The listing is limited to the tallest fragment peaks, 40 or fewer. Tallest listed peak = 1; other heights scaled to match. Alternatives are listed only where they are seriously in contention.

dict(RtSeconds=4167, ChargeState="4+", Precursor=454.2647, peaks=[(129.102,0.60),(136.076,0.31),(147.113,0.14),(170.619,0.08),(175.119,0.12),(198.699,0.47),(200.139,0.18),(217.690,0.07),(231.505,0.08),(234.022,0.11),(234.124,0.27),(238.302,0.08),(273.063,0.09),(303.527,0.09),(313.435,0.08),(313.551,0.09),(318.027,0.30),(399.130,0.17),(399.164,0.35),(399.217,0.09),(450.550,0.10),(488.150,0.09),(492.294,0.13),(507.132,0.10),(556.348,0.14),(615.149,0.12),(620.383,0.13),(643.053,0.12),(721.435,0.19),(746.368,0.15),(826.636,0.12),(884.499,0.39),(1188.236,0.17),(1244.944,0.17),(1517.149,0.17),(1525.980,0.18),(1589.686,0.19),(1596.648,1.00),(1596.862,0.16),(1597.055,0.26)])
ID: SKLNLINFYTKVFAR (probable)
Modified residues: none | Molecular formula: C86H136N22O21 | Calculated monoisotopic mass: 1813.0250 Da | Precursor error: +2.6 ppm | Cleavages seen: 6 of 14 | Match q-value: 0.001
Ions assigned:
* 175.119 = y1
* 492.294 = y4
* 620.383 = y5
* 721.435 = y6
* 884.499 = y7
* 556.348 = b5
* 136.076 = Imm-Y

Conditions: Sampled organism(s): Schistosoma mansoni. Sample conditions: material: esophageal fragment; time: adult, 45 days after mouse infection. Protease used: trypsin.